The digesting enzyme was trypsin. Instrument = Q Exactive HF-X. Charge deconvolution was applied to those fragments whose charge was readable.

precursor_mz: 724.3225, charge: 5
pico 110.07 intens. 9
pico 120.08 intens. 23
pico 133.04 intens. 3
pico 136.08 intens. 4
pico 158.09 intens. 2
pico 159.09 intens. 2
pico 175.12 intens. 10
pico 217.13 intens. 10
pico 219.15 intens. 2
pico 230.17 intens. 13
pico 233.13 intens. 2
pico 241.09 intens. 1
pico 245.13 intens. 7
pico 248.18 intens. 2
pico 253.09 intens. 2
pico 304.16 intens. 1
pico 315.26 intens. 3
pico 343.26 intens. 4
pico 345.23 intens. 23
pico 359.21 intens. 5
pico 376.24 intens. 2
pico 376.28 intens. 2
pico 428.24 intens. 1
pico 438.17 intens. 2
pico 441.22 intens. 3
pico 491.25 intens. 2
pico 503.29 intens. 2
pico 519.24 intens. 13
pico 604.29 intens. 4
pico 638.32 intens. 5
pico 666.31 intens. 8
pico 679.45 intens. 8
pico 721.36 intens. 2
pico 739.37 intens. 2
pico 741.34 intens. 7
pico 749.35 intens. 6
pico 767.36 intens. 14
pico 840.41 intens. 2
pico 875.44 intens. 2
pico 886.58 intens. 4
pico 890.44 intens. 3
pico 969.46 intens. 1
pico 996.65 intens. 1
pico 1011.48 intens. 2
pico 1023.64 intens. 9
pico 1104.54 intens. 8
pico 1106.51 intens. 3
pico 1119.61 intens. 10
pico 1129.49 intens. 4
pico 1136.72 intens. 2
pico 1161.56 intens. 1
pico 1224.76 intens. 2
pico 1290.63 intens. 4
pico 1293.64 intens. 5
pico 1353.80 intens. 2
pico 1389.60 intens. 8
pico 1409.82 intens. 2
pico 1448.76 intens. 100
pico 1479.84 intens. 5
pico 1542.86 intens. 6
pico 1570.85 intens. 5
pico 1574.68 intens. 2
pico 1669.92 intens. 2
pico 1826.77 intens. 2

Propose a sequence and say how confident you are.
{"[+229.1629]-EC[+57.0215]FTPFVNGSFFEHDGQPYC[+57.0215]EVHYHER": "near certain"}

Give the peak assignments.
120.08 -> immonium F, 767.36 -> b4, 230.17 -> whole tag, 519.24 -> b2, 175.12 -> y1, 110.07 -> immonium H, 1389.60 -> y10, 666.31 -> b3, 741.34 -> y5, 749.35 -> b4-H2O, 638.32 -> a3, 359.21 -> b1, 604.29 -> y4, 136.08 -> immonium Y, 1129.49 -> y8, 441.22 -> y3, 133.04 -> immonium C(cam), 840.41 -> y6, 739.37 -> a4, 491.25 -> a2, 1574.68 -> y12, 1011.48 -> b6, 158.09 -> y1-NH3, 438.17 -> internal HDGQ, 1826.77 -> y14, 304.16 -> y2, 969.46 -> y7

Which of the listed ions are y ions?
y1, y2, y3, y4, y5, y6, y7, y8, y10, y12 and y14.

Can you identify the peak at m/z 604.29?
m/z 604.29 is due to y4, that is, the last 4 residues (YHER), charge 1+.

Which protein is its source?
Paxillin (PXN, P49023), residues 504 to 530.